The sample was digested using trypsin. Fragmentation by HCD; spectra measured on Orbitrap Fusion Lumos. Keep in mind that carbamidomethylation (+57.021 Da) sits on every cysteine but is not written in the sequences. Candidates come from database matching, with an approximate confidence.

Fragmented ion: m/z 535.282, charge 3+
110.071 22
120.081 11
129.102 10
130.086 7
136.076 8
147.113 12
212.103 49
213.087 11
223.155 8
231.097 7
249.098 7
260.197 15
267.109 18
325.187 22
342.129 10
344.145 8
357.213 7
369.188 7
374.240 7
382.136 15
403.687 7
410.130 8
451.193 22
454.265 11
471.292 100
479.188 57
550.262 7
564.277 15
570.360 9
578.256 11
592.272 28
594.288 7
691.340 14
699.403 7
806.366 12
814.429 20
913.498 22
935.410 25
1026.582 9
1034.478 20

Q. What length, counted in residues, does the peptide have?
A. The peptide has 14 residues.

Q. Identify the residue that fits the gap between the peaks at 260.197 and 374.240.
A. The separation is 114.043, consistent with asparagine (N) at residue mass 114.043.

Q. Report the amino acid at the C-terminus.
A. The residue is lysine (K).

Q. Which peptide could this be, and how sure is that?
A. VPDEHIVDEVPNIK
Conf.: 0.99

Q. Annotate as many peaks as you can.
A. {"y1+": 147.113, "y2+": 260.197, "y3+": 374.240, "y4+": 471.292, "y5+": 570.360, "y6+": 699.403, "y7+": 814.429, "y8+": 913.498, "y9+": 1026.582, "b5+": 578.256, "b6+": 691.340, "b9+": 1034.478, "y1-H2O+": 129.102, "y1-NH3+": 130.086, "y3-NH3+": 357.213, "y4-NH3+": 454.265, "a5+": 550.262, "internal-PN": 212.103, "internal-PD": 213.087, "internal-EH-H2O": 249.098, "internal-EH": 267.109, "internal-PNI": 325.187, "internal-PDE": 342.129, "internal-VDE": 344.145, "internal-DEH": 382.136, "internal-PDEH": 479.188, "internal-PDEHI": 592.272, "imm H": 110.071}

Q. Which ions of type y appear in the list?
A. y1, y2, y3, y4, y5, y6, y7, y8 and y9.

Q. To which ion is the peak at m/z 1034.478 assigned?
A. m/z 1034.478 represents b9+, namely the first 9 residues (VPDEHIVDE), charge 1+.

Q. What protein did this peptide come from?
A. Cryptocyanin (O3P69_003805, A0AAW0UDB6), residues 647 to 660 (shared; other genes: 7).